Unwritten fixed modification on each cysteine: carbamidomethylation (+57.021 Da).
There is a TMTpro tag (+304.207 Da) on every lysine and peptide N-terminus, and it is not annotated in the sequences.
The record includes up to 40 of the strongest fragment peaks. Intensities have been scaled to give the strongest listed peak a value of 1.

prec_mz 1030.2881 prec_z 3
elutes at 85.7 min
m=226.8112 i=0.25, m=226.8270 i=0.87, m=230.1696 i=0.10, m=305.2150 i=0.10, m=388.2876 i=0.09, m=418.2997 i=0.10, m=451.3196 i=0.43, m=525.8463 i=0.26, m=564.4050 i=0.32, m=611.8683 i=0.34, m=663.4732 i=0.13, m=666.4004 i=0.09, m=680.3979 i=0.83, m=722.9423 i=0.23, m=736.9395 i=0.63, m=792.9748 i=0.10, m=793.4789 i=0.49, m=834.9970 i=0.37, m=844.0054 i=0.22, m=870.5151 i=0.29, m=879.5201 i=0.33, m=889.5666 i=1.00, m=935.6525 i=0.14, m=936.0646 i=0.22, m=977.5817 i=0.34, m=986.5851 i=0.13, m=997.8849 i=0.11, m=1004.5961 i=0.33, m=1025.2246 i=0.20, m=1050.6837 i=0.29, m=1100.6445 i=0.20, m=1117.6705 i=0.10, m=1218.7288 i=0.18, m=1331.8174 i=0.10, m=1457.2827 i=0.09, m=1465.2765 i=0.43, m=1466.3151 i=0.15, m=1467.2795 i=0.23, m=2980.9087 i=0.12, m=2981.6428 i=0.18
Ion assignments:
451.3196 → y1+
564.4050 → y2+
663.4732 → y3+
889.5666 → y5+
1004.5961 → y6+
1117.6705 → y7+
1218.7288 → y8+
1331.8174 → y9+
935.6525 → b3+
1050.6837 → b4+
525.8463 → b4++
611.8683 → b6++
680.3979 → b7++
736.9395 → b8++
793.4789 → b9++
844.0054 → b10++
879.5201 → b11++
936.0646 → b12++
986.5851 → b13++
1100.6445 → b15++
834.9970 → b10-H2O++
870.5151 → b11-H2O++
977.5817 → b13-H2O++
305.2150 → tag ion
Best hit: VKVN[Deamidated]GDHLITALTIDPEVLK
Estimated confidence: confident, 99%
Mods: deamidation on N4
Calculated monoisotopic mass: 3087.8365 Da
Error: +1.9 ppm
Matched intensity: 70%
Cleavages seen: 15 of 19

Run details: Proteins were proteolysed with trypsin. Instrument for these spectra: Orbitrap Fusion Lumos.